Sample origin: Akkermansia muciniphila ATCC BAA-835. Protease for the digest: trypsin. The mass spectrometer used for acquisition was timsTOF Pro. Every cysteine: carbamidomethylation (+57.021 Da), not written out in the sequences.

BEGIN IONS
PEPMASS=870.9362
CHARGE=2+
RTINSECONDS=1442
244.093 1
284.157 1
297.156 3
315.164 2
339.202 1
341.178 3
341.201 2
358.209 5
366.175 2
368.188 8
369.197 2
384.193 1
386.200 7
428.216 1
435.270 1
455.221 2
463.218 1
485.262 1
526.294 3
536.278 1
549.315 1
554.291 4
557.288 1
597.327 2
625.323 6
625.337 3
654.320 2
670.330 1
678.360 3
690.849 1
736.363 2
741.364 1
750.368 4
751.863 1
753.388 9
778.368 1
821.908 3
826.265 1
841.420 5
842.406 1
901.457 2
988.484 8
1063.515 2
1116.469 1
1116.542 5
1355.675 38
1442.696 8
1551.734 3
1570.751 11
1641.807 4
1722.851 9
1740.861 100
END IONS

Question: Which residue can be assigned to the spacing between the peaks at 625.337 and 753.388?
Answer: The gap amounts to 128.051; the matching residue is glutamine (Q) at residue mass 128.059.

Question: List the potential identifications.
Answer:
#1 VAAGSPAAQFYENLFR, firm, 99%

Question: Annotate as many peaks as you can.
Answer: 244.093 [EN internal]; 358.209 [a5+]; 368.188 [b5-H2O+]; 386.200 [b5+]; 435.270 [y3+]; 526.294 [a7+]; 536.278 [b7-H2O+]; 549.315 [y4+]; 554.291 [b7+]; 625.337 [b8+]; 678.360 [y5+]; 736.363 [b9-NH3+]; 741.364 [y13-H2O++]; 750.368 [y13++]; 753.388 [b9+]; 841.420 [y6+]; 988.484 [y7+]; 1063.515 [b11+]; 1116.542 [y8+]; 1355.675 [y11+]; 1442.696 [y12+]; 1570.751 [y14+]; 1641.807 [y15+]; 1740.861 [prec+]